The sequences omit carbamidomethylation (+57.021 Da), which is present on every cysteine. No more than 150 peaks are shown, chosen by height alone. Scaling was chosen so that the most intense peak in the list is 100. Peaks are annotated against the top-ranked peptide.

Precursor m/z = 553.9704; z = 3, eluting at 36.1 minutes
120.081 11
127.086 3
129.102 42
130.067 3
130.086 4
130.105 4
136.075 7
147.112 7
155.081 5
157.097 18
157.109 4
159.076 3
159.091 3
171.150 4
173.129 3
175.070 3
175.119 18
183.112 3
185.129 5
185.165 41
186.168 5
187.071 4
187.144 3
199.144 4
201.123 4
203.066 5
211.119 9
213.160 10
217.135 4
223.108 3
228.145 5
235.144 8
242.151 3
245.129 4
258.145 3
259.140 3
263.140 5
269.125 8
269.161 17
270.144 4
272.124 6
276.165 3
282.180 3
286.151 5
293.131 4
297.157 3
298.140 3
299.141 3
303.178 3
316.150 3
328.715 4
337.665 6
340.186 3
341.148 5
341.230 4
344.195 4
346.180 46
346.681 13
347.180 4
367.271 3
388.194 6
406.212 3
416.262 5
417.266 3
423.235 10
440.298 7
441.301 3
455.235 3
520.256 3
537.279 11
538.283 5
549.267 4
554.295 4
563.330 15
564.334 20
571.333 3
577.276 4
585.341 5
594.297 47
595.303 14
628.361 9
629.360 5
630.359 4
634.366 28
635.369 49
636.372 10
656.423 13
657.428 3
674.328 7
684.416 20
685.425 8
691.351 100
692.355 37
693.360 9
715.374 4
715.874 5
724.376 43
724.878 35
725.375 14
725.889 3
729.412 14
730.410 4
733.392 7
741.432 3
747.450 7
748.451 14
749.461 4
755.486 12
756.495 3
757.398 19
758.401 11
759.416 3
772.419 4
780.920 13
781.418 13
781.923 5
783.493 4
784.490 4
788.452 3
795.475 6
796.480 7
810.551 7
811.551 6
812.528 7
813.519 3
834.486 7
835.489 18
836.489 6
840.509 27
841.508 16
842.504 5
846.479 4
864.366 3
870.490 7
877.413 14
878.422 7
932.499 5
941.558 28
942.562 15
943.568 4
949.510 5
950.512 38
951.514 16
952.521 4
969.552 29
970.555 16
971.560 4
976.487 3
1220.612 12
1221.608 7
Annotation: {"175.119": "y1 +R", "276.165": "y2 +T", "423.235": "y3 +F", "537.279": "y4 +N", "594.297": "y5 +G", "691.351": "y6 +P", "346.180": "y6^2+", "877.413": "y8 +GE", "976.487": "y9 +V", "1220.612": "y11 +PF", "724.376": "y13^2+ +AR", "780.920": "y14^2+ +I", "213.160": "b2 +VI", "440.298": "b4 +AR", "684.416": "b6 +PF", "783.493": "b7 +V", "840.509": "b8 +G", "969.552": "b9 +E", "157.109": "y1-18", "259.140": "y2-17", "406.212": "y3-17", "520.256": "y4-17", "577.276": "y5-17", "674.328": "y6-17", "337.665": "y6-17^2+", "715.374": "y13-18^2+", "185.165": "a2", "656.423": "a6", "941.558": "a9", "127.086": "internal PG-28", "129.102": "internal VG-28", "155.081": "internal PG", "157.097": "internal VG", "159.076": "internal GE-28", "185.129": "internal IA", "187.071": "internal GE", "217.135": "internal PF-28", "228.145": "internal AR", "245.129": "internal PF", "269.125": "internal PGN", "341.148": "internal GEPG", "341.230": "internal IAR", "344.195": "internal PFV", "120.081": "imm. F", "130.105": "internal VG-28 isotope", "186.168": "a2 isotope", "346.681": "y6^2+ isotope", "347.180": "y6^2+ 2nd isotope", "441.301": "b4 isotope", "538.283": "y4 isotope", "595.303": "y5 isotope", "657.428": "a6 isotope", "685.425": "b6 isotope", "692.355": "y6 isotope", "693.360": "y6 2nd isotope", "715.874": "y13-18^2+ isotope", "724.878": "y13^2+ isotope", "725.375": "y13^2+ 2nd isotope", "781.418": "y14^2+ isotope", "781.923": "y14^2+ 2nd isotope", "784.490": "b7 isotope", "841.508": "b8 isotope", "842.504": "b8 2nd isotope", "878.422": "y8 isotope", "942.562": "a9 isotope", "943.568": "a9 2nd isotope", "970.555": "b9 isotope", "971.560": "b9 2nd isotope", "1221.608": "y11 isotope"}
Top hit: VIARPFVGEPGNFTR, probability 0.99
Modifications: none; Chemical formula: C76H118N22O20; Error: +0.1 ppm; Measured neutral mass: 1658.889 Da

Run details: The proteins had been digested by trypsin. Instrument: Q Exactive HF, HCD.